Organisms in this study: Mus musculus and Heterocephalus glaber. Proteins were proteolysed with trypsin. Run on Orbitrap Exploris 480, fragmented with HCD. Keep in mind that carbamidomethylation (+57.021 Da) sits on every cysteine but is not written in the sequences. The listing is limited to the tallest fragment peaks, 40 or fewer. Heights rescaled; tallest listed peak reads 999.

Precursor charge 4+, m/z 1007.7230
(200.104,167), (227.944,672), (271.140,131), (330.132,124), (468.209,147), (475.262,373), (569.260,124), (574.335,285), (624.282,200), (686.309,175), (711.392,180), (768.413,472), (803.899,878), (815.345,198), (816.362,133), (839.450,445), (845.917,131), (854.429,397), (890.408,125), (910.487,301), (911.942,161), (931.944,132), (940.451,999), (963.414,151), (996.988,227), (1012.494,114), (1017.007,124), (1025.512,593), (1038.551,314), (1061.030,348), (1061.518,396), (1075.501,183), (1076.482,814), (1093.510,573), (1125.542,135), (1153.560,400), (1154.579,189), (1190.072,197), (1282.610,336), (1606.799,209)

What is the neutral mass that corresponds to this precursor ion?
4026.863 Da = 4 × (m/z − 1.00728).

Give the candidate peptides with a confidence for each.
QAAAQPHM[Oxidation]EIPEGTTAEEAGIGDTPNLEDQAAGHVTQAR, very high

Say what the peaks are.
y18 2+ 940.451, y15 2+ 803.899, b10-NH3 1076.482, y20 2+ 1025.512, b10 1093.510, y7 768.413, y8 839.450, y11 1153.560, y16 2+ 854.429, y4 475.262, y21 2+ 1061.030, y12 1282.610, y10 1038.551, y9 910.487, y5 574.335, y19 2+ 996.988, y15 1606.799, int PHM[Oxidation]EI 624.282, y23 2+ 1190.072, b10-H2O 1075.501, y6 711.392, b2 200.104, y17 2+ 911.942, b9-NH3 963.414, y22 2+ 1125.542, b16-H2O 2+ 816.362, y18-NH3 2+ 931.944, b3 271.140, y16-NH3 2+ 845.917, y20-NH3 2+ 1017.007, int PNLED 569.260, int AEE 330.132

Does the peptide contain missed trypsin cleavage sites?
No site was missed.

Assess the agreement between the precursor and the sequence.
The error is +0.4 ppm, given a calculated m/z of 1007.7226.